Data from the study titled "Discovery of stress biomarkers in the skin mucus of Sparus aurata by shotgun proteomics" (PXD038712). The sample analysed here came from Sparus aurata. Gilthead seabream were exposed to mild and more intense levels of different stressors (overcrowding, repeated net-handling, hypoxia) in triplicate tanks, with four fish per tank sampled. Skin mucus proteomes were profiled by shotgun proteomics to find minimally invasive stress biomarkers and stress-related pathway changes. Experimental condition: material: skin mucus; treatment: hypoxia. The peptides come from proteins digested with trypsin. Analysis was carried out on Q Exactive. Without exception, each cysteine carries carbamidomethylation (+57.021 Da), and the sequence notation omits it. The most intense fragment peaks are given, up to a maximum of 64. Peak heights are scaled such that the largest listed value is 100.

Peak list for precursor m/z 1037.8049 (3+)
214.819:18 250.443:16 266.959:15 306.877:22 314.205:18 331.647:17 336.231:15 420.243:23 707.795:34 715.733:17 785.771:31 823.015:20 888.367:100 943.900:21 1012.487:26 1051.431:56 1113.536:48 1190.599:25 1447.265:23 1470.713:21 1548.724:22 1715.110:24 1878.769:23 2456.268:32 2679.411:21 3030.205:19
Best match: [Acetyl]-AADSRTEDYPHEIDDQLTGFDSSVSSVK
Certainty: tentative, 60%
Other possibilities: anything else [tentative, 40%]
Fragment ions:
ion	m/z
b8	888.367
b9	1051.431
y11	1113.536
b12++	707.795
y10	1012.487
y4	420.243